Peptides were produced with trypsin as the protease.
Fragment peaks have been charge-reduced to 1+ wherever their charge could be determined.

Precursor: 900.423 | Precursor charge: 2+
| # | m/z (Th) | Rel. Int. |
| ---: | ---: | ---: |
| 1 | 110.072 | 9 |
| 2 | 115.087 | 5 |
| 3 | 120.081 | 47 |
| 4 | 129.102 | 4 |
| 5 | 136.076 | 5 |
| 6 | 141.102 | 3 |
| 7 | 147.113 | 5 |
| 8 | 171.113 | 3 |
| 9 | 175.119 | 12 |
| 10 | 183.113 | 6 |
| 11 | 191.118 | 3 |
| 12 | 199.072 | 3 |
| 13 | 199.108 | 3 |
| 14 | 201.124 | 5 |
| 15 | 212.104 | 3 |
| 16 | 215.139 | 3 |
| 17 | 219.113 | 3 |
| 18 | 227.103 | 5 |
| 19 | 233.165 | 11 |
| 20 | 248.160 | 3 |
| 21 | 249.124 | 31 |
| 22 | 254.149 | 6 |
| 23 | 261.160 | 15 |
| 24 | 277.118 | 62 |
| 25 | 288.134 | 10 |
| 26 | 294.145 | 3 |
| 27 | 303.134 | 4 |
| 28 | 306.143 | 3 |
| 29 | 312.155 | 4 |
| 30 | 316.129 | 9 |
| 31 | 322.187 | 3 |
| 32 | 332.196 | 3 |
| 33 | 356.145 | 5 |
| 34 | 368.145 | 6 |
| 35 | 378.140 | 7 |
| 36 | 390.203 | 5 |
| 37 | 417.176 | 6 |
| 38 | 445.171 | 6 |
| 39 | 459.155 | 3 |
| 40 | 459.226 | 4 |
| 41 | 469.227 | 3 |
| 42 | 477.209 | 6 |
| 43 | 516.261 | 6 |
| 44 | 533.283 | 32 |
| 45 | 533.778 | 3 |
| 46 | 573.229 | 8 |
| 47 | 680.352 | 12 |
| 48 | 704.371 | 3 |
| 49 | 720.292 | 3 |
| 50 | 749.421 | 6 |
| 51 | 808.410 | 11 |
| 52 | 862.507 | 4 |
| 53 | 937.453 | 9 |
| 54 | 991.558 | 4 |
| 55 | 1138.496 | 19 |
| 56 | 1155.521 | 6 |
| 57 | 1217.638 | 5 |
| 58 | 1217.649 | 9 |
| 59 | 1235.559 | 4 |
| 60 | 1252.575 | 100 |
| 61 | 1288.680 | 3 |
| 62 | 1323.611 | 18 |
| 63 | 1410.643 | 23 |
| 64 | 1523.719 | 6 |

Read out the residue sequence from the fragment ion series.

The precursor's neutral mass is 1798.831 Da, given m/z 900.423 and charge 2+.

y series, C-terminal end first, starting from the mass of water plus a proton (19.018):
y1 175.119: +156.101 = R
y2 322.187: +147.068 = F
y4 533.283: +211.096 = a gap, perhaps N + P
y5 680.352: +147.069 = F
y6 808.410: +128.058 = Q
y7 937.453: +129.043 = E
y? 1155.521: +218.068 = a gap, perhaps A + M(+15.99), or M + S
y? 1252.575: +97.054 = P
y? 1323.611: +71.036 = A
y? 1410.643: +87.032 = S
y? 1523.719: +113.076 = L/I
Intact peptide (MH+) less the final y ion: 276.12 = a gap, perhaps E + F

Stepping through the b ions from the N-terminus, beginning from a proton (1.007):
b2 277.118: +276.111 = a gap, perhaps E + F
b3 390.203: +113.085 = L/I

What the steps support is <276.111>LSAP<218.068>EQF<211.096>FR; they leave the rest open. Mass does not tell L from I, so L stands for either.

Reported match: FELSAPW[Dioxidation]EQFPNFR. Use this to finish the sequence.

FE accounts for the 276.111 gap (calc. 276.111).
W[Dioxidation] accounts for the 218.068 gap (calc. 218.069).
PN accounts for the 211.096 gap (calc. 211.096).
Whole peptide: calculated 1798.831 Da, measured 1798.831.

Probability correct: 0.90
Fragment assignments:
m/z 120.081: Imm-F
m/z 175.119: y1
m/z 183.113: internal LS-H2O
m/z 201.124: internal LS
m/z 212.104: internal PN
m/z 249.124: a2
m/z 277.118: b2
m/z 288.134: internal PW[Dioxidation]-CO
m/z 316.129: internal PW[Dioxidation]
m/z 322.187: y2
m/z 390.203: b3
m/z 445.171: internal PW[Dioxidation]E
m/z 459.226: b4-H2O
m/z 469.227: y7++
m/z 516.261: y4-NH3
m/z 533.283: y4
m/z 573.229: internal PW[Dioxidation]EQ
m/z 680.352: y5
m/z 808.410: y6
m/z 937.453: y7
m/z 1138.496: y8-NH3
m/z 1155.521: y8
m/z 1235.559: y9-NH3
m/z 1252.575: y9
m/z 1323.611: y10
m/z 1410.643: y11
m/z 1523.719: y12